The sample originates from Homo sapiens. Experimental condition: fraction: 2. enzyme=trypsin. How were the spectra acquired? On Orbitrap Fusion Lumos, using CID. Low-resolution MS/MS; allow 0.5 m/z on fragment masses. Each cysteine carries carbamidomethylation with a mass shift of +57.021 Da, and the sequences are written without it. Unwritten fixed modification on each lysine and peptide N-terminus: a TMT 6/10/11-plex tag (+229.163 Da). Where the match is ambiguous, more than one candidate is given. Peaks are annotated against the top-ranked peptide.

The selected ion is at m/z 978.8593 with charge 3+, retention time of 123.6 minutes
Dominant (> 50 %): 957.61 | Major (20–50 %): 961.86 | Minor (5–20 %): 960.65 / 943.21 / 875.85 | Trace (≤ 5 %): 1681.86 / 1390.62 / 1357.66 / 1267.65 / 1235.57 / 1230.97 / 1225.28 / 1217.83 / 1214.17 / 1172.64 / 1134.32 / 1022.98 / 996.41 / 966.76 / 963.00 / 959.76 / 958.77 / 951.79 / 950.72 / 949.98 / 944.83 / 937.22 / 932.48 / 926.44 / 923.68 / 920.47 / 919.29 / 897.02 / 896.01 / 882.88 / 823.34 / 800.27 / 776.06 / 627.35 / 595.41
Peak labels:
m/z 1681.86: y14
m/z 776.06: b10++
m/z 1267.65: b18++
Best match: YEGLM[Oxidation]GKPSILTYQYAEDLIR
Certainty: 90%
Modifications: oxidation on M5
Calculated mass: 2933.5614 Da
Explained intensity: 3%
Cleavages seen: 3 of 20
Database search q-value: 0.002
From protein: Haloacid dehalogenase-like hydrolase domain-containing 5 (HDHD5, Q9BXW7)
Stretches of unproven order: Y1-K7, P8-I10, L11-D18, L19-R21